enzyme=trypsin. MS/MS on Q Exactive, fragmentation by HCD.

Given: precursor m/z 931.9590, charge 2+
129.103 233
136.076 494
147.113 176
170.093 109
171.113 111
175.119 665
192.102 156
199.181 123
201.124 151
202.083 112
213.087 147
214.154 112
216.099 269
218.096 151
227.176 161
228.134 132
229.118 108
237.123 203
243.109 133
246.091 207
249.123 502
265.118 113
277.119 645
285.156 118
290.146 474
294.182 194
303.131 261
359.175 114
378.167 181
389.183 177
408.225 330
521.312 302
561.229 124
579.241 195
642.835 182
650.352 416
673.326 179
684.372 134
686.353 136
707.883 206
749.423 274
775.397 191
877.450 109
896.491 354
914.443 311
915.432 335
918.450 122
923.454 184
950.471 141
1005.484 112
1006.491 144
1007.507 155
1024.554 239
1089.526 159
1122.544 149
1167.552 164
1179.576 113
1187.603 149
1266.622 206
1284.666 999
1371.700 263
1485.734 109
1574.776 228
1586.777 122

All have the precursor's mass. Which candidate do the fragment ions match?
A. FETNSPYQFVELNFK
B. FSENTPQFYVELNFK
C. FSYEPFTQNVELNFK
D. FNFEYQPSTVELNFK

A
The b and y ions that match come to 18 for A, 10 for B, 6 for C and 6 for D.

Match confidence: 90%
Marked peaks: 129.103 = y1-H2O+, 136.076 = immonium Y, 147.113 = y1+, 201.124 = int. VE-CO, 202.083 = int. NS, 216.099 = int. TN, 228.134 = int. LN, 229.118 = int. VE, 249.123 = a2+, 277.119 = b2+, 294.182 = y2+, 303.131 = int. TNS, 378.167 = b3+, 389.183 = int. PYQ, 408.225 = y3+, 521.312 = y4+, 561.229 = b5-H2O+, 579.241 = b5+, 642.835 = y10++, 650.352 = y5+, 686.353 = y11++, 749.423 = y6+, 896.491 = y7+, 1024.554 = y8+, 1187.603 = y9+, 1284.666 = y10+, 1371.700 = y11+, 1485.734 = y12+, 1586.777 = y13+